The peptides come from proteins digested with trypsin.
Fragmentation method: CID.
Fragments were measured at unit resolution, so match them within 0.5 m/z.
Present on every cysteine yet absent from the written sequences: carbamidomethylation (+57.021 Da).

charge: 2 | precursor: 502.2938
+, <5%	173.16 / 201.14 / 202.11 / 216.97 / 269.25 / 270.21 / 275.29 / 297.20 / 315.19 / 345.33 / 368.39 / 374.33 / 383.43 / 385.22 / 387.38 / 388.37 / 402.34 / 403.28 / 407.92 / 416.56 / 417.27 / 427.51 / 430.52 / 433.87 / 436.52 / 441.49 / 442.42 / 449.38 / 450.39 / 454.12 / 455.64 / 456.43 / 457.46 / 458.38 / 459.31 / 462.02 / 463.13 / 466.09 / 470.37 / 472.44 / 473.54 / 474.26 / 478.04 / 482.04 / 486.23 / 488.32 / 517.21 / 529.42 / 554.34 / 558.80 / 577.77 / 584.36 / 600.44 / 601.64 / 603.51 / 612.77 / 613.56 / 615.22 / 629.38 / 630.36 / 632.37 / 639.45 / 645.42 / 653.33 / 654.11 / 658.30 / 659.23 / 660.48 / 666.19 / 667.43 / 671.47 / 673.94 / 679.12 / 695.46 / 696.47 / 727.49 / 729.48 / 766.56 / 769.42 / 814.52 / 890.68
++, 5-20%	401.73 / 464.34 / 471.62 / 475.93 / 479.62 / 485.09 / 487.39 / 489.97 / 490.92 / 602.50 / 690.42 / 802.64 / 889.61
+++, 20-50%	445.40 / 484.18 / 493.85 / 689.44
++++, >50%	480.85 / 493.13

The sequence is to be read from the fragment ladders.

With a charge of 2+, the precursor at m/z 502.2938 amounts to 1002.573 Da as a neutral molecule.

Reading the y ions from the C-terminus, with water plus a proton (19.018) as the start:
y2 275.29: +256.27 = maybe K/Q + K/Q
y4 487.39: +212.10 = a gap, perhaps D + P, or L/I + V
y5 602.50: +115.11 = D
y6 689.44: +86.94 = S
y7 802.64: +113.20 = L/I
y8 889.61: +86.97 = S
Taking the last y ion from MH+ leaves 113.97 = maybe N, or G + G

From the N-terminus, the b series, with one proton (1.007) as its origin:
b? 315.19: +314.18 = a gap, perhaps K/Q + W
b? 402.34: +87.15 = S
b? 517.21: +114.87 = D
b? 630.36: +113.15 = L/I
b? 729.48: +99.12 = V
Beyond the last b ion, up to the whole peptide (MH+, less water): 256.09 = maybe K/Q + K/Q

Combined: <gap 113.97>SLSDLV<gap 256.27>. These steps give only the mass of each gap. Read L as L or I.

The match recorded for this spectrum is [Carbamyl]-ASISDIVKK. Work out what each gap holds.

Gap 113.97 -> [Carbamyl]-A (114.043)
Gap 256.27 -> KK (256.190)
Calculated mass 1002.571 Da; observed 1002.573 Da.

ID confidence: 0.85
Annotated peaks: 275.29 y2 | 297.20 b3-H2O | 315.19 b3 | 402.34 b4 | 445.40 y8++ | 470.37 y4-NH3 | 487.39 y4 | 488.32 y4 13C | 493.13 precursor-H2O++ | 517.21 b5 | 602.50 y5 | 603.51 y5 13C | 630.36 b6 | 689.44 y6 | 690.42 y6 13C | 729.48 b7 | 802.64 y7 | 889.61 y8 | 890.68 y8 13C